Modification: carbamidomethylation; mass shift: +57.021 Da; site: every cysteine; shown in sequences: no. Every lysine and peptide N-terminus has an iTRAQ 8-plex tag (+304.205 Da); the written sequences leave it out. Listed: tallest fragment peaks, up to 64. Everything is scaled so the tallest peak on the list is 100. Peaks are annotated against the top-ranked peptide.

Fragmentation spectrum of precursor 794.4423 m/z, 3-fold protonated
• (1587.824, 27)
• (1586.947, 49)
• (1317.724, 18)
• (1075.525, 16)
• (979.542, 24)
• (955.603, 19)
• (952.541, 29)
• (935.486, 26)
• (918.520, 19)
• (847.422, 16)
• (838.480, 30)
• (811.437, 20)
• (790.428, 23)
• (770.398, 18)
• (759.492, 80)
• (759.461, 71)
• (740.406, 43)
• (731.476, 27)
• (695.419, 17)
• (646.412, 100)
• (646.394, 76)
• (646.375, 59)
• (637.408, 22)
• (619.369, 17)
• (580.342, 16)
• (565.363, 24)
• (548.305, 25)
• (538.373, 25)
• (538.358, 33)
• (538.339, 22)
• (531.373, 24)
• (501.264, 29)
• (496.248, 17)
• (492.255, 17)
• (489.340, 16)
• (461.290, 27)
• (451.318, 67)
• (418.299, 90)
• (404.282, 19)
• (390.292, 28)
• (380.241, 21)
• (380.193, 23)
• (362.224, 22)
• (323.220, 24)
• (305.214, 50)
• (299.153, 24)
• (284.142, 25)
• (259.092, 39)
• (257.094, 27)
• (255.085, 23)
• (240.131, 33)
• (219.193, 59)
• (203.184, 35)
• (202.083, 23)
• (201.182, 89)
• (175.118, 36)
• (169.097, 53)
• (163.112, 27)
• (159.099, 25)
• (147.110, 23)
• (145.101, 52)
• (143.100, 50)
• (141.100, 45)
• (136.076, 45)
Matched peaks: y1 451.318; y2 538.358; y3 637.408; y5 838.480; y6 952.541; b1 418.299; b2 531.373; b3 646.412; b4 759.492; b6 955.603; tag ion 305.214
Call: LIDIPVSNCLNSNVSK
Assignment confidence: confident
Molecular formula: C89[13C]14H177N27[15N]2O32S
Matched intensity: 25%
Stretches of unproven order: P5-V6, S7-L10, S12-N13

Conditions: Sample from Arachis hypogaea. Conditions of this sample: run type: fraction series; material: shell; extract: high-pH reversed-phase peptide fraction; itraq channels: mixed treatment conditions. Proteins were cut into peptides with trypsin. Acquisition instrument: TripleTOF 5600.